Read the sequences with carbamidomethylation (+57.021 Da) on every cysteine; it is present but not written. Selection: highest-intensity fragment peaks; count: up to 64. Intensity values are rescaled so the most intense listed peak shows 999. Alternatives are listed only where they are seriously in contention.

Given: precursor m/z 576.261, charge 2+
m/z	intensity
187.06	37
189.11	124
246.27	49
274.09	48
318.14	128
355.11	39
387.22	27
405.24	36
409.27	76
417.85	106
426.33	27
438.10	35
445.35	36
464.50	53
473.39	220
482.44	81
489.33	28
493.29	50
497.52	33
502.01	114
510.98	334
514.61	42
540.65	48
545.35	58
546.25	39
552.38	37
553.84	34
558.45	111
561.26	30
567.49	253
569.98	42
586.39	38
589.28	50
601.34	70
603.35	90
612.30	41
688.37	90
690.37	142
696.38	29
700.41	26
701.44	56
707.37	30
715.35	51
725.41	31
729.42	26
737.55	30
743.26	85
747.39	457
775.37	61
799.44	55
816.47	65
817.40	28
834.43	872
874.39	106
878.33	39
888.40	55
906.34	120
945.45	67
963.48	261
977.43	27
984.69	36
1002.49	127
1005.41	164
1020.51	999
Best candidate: MGESGSGHYVK (0.99)
Mods: none | Chemical formula: C48H74N14O17S | Explained intensity: 77% | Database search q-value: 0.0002 | Stretches of unproven order: G7-H8
Marked peaks: y10 = 1020.51; y8 = 834.43; y7 = 747.39; y10^2 = 510.98; y9 = 963.48; parent-18^2 = 567.49; y9-18^2 = 473.39; b10 = 1005.41; y6 = 690.37; b3 = 318.14; y10-18 = 1002.49; b2 = 189.11; b9 = 906.34; y10-18^2 = 502.01; y8^2 = 417.85; y5 = 603.35; b8 = 743.26; y9^2 = 482.44; y3 = 409.27; y9-18 = 945.45; y8-18 = 816.47; b9-18 = 888.40; a8 = 715.35; y2 = 246.27; a9 = 878.33; y5-17 = 586.39; b4 = 405.24; a10 = 977.43; b4-18 = 387.22; y7-18 = 729.42

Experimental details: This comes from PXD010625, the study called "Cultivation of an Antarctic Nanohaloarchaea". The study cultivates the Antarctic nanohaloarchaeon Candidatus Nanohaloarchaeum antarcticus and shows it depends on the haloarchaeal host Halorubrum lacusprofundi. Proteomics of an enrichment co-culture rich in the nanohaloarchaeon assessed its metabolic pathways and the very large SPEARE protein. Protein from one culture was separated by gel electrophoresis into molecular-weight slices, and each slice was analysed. Sample details: run type: fraction series; organism: Candidatus Nanohaloarchaeum antarcticus with Halorubrum lacusprofundi (enrichment co-culture); material: cells (whole cell protein extract); extract: SDS-PAGE gel slice, in-gel trypsin digest; fraction: gel slice below 52 kDa. Proteins were proteolysed with trypsin. Data were collected on Orbitrap Fusion Lumos. Low-resolution MS/MS; allow 0.5 m/z on fragment masses.